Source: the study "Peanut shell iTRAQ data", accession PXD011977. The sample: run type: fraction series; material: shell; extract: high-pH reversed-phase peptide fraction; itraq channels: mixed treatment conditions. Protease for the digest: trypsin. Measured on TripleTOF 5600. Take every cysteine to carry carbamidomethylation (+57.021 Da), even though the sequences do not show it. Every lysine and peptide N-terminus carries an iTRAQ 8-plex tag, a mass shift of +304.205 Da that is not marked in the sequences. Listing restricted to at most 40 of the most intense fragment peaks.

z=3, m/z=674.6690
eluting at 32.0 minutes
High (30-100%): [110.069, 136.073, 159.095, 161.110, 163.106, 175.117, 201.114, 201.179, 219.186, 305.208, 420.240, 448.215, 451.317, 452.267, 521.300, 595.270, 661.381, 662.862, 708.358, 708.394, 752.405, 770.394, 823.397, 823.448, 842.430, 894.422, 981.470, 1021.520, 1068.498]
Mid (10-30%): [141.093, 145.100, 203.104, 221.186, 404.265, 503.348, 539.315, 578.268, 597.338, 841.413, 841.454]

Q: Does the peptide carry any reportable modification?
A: None to report.

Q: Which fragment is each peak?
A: {"175.117": "y1+", "448.215": "y4+", "708.358": "y6+", "823.397": "y7+", "894.422": "y8+", "981.470": "y9+", "1068.498": "y10+", "539.315": "b2+", "770.394": "b5+", "578.268": "y5-NH3+", "521.300": "b2-H2O+"}

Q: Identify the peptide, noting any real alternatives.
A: FSGSSAISSADLFGESR
Reliability: confident, 99%